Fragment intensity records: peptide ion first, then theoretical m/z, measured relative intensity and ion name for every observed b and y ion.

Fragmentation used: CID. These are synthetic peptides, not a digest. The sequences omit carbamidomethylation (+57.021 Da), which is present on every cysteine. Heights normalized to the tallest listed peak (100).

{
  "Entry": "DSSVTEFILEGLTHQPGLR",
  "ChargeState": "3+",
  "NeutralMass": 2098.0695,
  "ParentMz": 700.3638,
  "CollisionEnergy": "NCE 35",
  "mz": [203.07, 285.67, 288.20, 290.10, 345.22, 354.20, 389.17, 404.72, 442.28, 461.27, 490.21, 554.30, 570.34, 610.84, 619.26, 667.38, 707.39, 765.38, 766.33, 808.44, 829.41, 877.93, 879.41, 906.44, 921.53, 978.55, 992.49, 992.53, 1107.59, 1121.54, 1178.56, 1220.67, 1291.64, 1392.69, 1529.75],
  "intensity": [8, 1, 3, 14, 2, 13, 33, 12, 19, 13, 100, 75, 13, 87, 16, 82, 3, 3, 8, 5, 3, 1, 8, 90, 1, 2, 11, 11, 1, 8, 5, 1, 1, 1, 1],
  "label": ["b2", "y5^2", "y2", "b3", "y3", "y6^2", "b4", "y7^2", "y4", "y8^2", "b5", "y10^2", "y5", "y11^2", "b6", "y12^2", "y6", "b14^2", "b7", "y7", "b15^2", "b16^2", "b8", "b17^2", "y8", "y9", "b9", "y18^2", "y10", "b10", "b11", "y11", "b12", "b13", "b14"]
}

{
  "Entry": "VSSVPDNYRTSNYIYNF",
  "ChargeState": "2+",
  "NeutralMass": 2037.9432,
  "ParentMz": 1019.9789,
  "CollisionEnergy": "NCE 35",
  "mz": [373.21, 443.19, 470.26, 556.28, 585.29, 589.29, 660.81, 699.33, 719.34, 742.34, 785.35, 798.89, 833.38, 862.39, 883.41, 920.41, 926.93, 937.44, 970.44, 1119.54, 1177.56, 1206.57, 1320.62, 1340.63, 1454.67, 1483.68, 1569.70, 1596.77, 1666.75, 1759.83],
  "intensity": [5, 19, 3, 11, 4, 2, 2, 3, 6, 8, 4, 8, 2, 10, 18, 16, 12, 56, 6, 4, 9, 6, 13, 8, 11, 30, 5, 64, 100, 13],
  "label": ["b4", "y3", "b5", "y4", "b6", "y9^2", "b12^2", "b7", "y5", "b13^2", "y12^2", "b14^2", "y6", "b8", "y14^2", "y7", "y15^2", "b16^2", "y16^2", "b10", "y9", "b11", "b12", "y10", "y11", "b13", "y12", "b14", "y13", "b15"]
}

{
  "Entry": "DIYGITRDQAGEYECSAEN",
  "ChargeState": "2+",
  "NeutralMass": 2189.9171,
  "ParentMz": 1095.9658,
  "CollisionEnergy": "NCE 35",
  "mz": [333.14, 392.18, 420.17, 449.20, 562.29, 567.28, 580.20, 660.31, 663.33, 709.25, 741.85, 806.37, 815.33, 819.44, 871.87, 872.31, 886.38, 900.38, 929.90, 934.46, 965.42, 981.91, 1001.35, 1029.94, 1038.45, 1058.37, 1062.52, 1129.41, 1133.56, 1190.58, 1257.47, 1319.62, 1372.50, 1482.69, 1528.60, 1611.73, 1629.64, 1742.73, 1771.76, 1799.75, 1858.79, 1929.83],
  "intensity": [1, 1, 5, 6, 7, 1, 18, 1, 4, 14, 2, 4, 2, 29, 2, 50, 6, 17, 6, 17, 27, 30, 7, 99, 10, 40, 49, 22, 80, 15, 8, 100, 14, 45, 10, 42, 15, 1, 15, 2, 7, 11],
  "label": ["y3", "b3", "y4", "b4", "b5", "b10^2", "y5", "b12^2", "b6", "y6", "b13^2", "b14^2", "y14^2", "b7", "y15^2", "y7", "b15^2", "y16^2", "b16^2", "b8", "b17^2", "y17^2", "y8", "b18^2", "y18^2", "y9", "b9", "y10", "b10", "b11", "y11", "b12", "y12", "b13", "y13", "b14", "y14", "y15", "b15", "y16", "b16", "b17"]
}

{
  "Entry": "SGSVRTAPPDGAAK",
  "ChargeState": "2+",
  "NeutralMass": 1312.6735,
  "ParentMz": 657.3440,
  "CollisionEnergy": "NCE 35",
  "mz": [218.15, 232.09, 289.19, 328.17, 330.18, 331.16, 346.21, 378.70, 414.22, 427.23, 461.24, 484.74, 487.26, 492.27, 513.25, 541.80, 548.77, 558.29, 584.29, 585.32, 588.31, 613.83, 659.35, 726.38, 756.40, 827.43, 853.45, 968.48, 983.53, 1025.50, 1082.60, 1096.54, 1167.58, 1169.63],
  "intensity": [7, 1, 2, 1, 1, 1, 54, 2, 1, 1, 3, 1, 6, 2, 15, 3, 28, 7, 11, 4, 10, 2, 1, 5, 6, 8, 1, 100, 2, 6, 1, 23, 32, 2],
  "label": ["y2", "b3", "y3", "y7^2", "b7^2", "b4", "y4", "b8^2", "y9^2", "b9^2", "y5", "b10^2", "b5", "y10^2", "b11^2", "y11^2", "b12^2", "y6", "b13^2", "y12^2", "b6", "y13^2", "b7", "y8", "b8", "y9", "b9", "b10", "y10", "b11", "y11", "b12", "b13", "y12"]
}

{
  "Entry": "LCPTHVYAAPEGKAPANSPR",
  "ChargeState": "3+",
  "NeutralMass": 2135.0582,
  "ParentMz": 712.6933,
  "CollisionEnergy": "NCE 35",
  "mz": [237.13, 272.17, 274.12, 305.14, 321.17, 356.69, 359.20, 371.17, 420.74, 436.21, 449.25, 472.22, 473.25, 507.25, 544.28, 555.77, 562.30, 597.81, 609.28, 620.29, 633.33, 641.34, 648.81, 708.35, 712.37, 748.37, 764.40, 832.42, 832.93, 840.47, 871.41, 883.45, 889.44, 897.49, 931.98, 932.95, 942.45, 981.48, 1013.49, 1026.53, 1110.54, 1123.59, 1194.62, 1239.58, 1265.66, 1296.60, 1424.70, 1428.72, 1527.79],
  "intensity": [1, 1, 4, 1, 1, 2, 1, 1, 1, 1, 3, 1, 1, 1, 1, 3, 7, 3, 10, 1, 3, 18, 1, 1, 1, 7, 4, 11, 11, 1, 1, 3, 1, 3, 100, 35, 2, 1, 4, 1, 1, 2, 1, 2, 1, 1, 1, 1, 1],
  "label": ["y4^2", "y2", "b2", "b5^2", "y6^2", "y7^2", "y3", "b3", "y8^2", "b7^2", "y9^2", "b4", "y4", "b9^2", "y5", "b10^2", "y11^2", "y12^2", "b5", "b11^2", "y13^2", "y6", "b12^2", "b6", "y7", "b14^2", "y15^2", "b16^2", "y16^2", "y8", "b7", "y17^2", "b17^2", "y9", "y18^2", "b18^2", "b8", "b19^2", "b9", "y10", "b10", "y11", "y12", "b11", "y13", "b12", "b13", "y14", "y15"]
}

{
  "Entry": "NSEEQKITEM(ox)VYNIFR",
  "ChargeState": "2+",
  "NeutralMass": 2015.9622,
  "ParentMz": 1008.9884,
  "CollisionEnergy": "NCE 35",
  "mz": [322.19, 331.12, 435.27, 460.17, 465.73, 530.25, 544.27, 549.31, 588.23, 594.79, 651.33, 653.30, 712.38, 715.38, 716.32, 734.83, 779.41, 791.86, 811.45, 829.41, 848.40, 908.45, 921.93, 930.45, 951.97, 958.48, 1059.50, 1087.52, 1188.57, 1206.53, 1301.66, 1305.60, 1429.75, 1468.66, 1557.81, 1582.71, 1686.85, 1695.79, 1815.89, 1842.86],
  "intensity": [4, 4, 7, 9, 1, 2, 1, 20, 9, 1, 2, 1, 28, 12, 15, 3, 14, 2, 32, 42, 3, 17, 3, 16, 13, 41, 19, 20, 100, 3, 61, 7, 23, 7, 7, 2, 2, 5, 1, 5],
  "label": ["y2", "b3", "y3", "b4", "b8^2", "b9^2", "y8^2", "y4", "b5", "y9^2", "y10^2", "b11^2", "y5", "y11^2", "b6", "b12^2", "y12^2", "b13^2", "y6", "b7", "b14^2", "y14^2", "b15^2", "b8", "y15^2", "y7", "b9", "y8", "y9", "b10", "y10", "b11", "y11", "b12", "y12", "b13", "y13", "b14", "y14", "b15"]
}